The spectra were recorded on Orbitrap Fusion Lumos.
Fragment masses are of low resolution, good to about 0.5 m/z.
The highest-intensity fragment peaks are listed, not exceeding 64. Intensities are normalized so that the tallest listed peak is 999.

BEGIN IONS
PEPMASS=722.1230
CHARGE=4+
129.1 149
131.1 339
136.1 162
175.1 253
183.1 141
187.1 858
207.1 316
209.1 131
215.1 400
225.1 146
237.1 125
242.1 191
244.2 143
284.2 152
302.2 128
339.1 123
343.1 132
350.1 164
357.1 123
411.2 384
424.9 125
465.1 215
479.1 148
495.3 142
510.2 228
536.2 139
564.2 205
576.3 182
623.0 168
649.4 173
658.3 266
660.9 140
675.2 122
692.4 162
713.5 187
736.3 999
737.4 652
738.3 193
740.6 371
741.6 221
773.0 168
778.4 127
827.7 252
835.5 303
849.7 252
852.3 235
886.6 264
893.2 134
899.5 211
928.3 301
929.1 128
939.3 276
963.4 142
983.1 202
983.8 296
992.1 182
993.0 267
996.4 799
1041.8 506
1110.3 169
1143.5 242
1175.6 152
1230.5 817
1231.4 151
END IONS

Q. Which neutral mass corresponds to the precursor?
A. 2884.463 Da, obtained as 4 × (m/z − 1.00728).

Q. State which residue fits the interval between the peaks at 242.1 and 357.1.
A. Delta = 115.0; match: aspartate (D) (residue mass 115.0).

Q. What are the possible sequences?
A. LQDVIHVQGGSPLQAS[+79.9663]PDKVPLDVHR
Estimated confidence: 98%
Alternative assignments: nothing close

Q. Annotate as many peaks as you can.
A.
m/z 175.1: y1
m/z 225.1: b2-NH3
m/z 242.1: b2
m/z 339.1: b3-H2O
m/z 357.1: b3
m/z 411.2: y3
m/z 623.0: y11-H3PO4²⁺
m/z 736.3: y6
m/z 740.6: y21-H3PO4³⁺
m/z 827.7: y14²⁺ or y15-H3PO4²⁺
m/z 835.5: y7
m/z 899.5: y17-H3PO4²⁺
m/z 928.3: y18-H3PO4²⁺
m/z 963.4: y8
m/z 992.1: y19-H3PO4²⁺
m/z 1041.8: y20-H3PO4²⁺
m/z 1110.3: y21-H3PO4²⁺
m/z 1175.6: y10

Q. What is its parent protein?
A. cGMP-dependent protein kinase 2 (Prkg2, Q64595), residues 82 to 107.

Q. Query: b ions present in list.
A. b2 and b3.

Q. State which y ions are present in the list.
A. y1, y3, y6, y7, y8 and y10.

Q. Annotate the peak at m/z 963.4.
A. At m/z 963.4: y8, corresponding to the last 8 residues (KVPLDVHR), charge 1+.